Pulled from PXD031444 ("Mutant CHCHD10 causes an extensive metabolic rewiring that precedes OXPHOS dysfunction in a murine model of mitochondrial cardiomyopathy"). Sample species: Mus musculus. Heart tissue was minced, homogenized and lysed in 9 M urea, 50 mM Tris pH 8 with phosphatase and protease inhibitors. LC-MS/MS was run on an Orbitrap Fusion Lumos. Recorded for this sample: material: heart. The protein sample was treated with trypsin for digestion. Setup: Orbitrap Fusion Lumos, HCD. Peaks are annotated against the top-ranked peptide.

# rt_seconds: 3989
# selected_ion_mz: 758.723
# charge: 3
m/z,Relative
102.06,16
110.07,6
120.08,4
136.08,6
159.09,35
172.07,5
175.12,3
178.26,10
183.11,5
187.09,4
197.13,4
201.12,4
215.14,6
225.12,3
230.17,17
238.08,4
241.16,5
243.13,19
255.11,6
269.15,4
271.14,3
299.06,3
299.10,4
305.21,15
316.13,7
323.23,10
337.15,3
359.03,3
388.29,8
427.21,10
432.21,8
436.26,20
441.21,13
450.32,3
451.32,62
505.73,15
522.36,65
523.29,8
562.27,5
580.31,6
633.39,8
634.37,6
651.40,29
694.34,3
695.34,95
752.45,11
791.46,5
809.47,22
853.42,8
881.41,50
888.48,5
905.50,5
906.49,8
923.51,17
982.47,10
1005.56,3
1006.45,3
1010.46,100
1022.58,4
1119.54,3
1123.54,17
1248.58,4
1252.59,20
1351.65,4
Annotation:
y1: 451.32
y2: 522.36
y3: 651.40
y4: 752.45
y5: 809.47
y6: 923.51
y7: 1022.58
b1: 436.26
b2: 523.29
b3: 580.31
b4: 695.34
b5: 881.41
b6: 1010.46
b7: 1123.54
b8: 1252.59
b9: 1351.65
y3-H2O: 633.39
y3-NH3: 634.37
y5-H2O: 791.46
y6-H2O: 905.50
y6-NH3: 906.49
y7-NH3: 1005.56
a5: 853.42
a6: 982.47
internal NG: 172.07
internal EL-CO: 215.14
internal EL-H2O: 225.12
internal EL: 243.13
internal VNG: 271.14
internal WE: 316.13
imm(E): 102.06
imm(W): 159.09
intact tag: 305.21
Best hit: (+304.21)-MSGDWELEVNGTEAK(+304.21)
Confidence: firm, 99%
Theoretical neutral mass: 2273.1495 Da
Cleavages seen: 14 of 14
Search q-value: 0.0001
Protein match: Complement component 1 Q subcomponent-binding protein, mitochondrial (C1qbp, O35658)
Residues the ladder does not order: none